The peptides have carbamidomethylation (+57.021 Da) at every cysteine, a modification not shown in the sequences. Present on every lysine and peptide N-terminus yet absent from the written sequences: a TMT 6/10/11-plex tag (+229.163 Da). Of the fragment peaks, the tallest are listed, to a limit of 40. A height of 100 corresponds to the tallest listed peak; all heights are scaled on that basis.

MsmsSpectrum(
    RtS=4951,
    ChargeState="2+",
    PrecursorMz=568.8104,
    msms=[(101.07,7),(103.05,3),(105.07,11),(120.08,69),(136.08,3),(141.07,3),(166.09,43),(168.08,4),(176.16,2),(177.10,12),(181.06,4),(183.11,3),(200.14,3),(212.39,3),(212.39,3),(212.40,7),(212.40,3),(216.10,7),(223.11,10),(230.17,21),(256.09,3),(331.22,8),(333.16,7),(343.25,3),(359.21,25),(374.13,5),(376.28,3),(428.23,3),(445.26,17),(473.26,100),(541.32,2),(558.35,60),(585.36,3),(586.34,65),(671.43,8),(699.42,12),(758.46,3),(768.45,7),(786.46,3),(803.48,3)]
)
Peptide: ENLLSQGF [99%]
PTMs: only the fixed ones | Calculated monoisotopic mass: 1135.6076 Da | Precursor mass error: -1.2 ppm | Explained intensity: 84% | From protein: Chromatin-remodeling complex ATPase chain Iswi (Iswi, Q24368) | Taxon: Drosophila melanogaster | Termini: one end was not made by the enzyme
Peaks accounted for: b2 (473.26); immonium F (120.08); b3 (586.34); a3 (558.35); y1 (166.09); b1 (359.21); tag ion (230.17); a2 (445.26); b4 (699.42); y2 (223.11); a1 (331.22); a4 (671.43); b5-H2O (768.45); internal SQ (216.10); immonium Q (101.07); y3-H2O (333.16); b5 (786.46); a5 (758.46)

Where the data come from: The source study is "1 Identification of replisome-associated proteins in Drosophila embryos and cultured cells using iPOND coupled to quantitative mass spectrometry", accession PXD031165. The sample material stems from Drosophila melanogaster. Sample details: material: whole embryos; time: 3-5 h after egg laying (post-MZT); extract: iPOND streptavidin pull-down of EdU-labelled nascent chromatin; multiplexed conditions: EdU pulse and thymidine chase replicates. Protease used: trypsin. Dissociation method: HCD.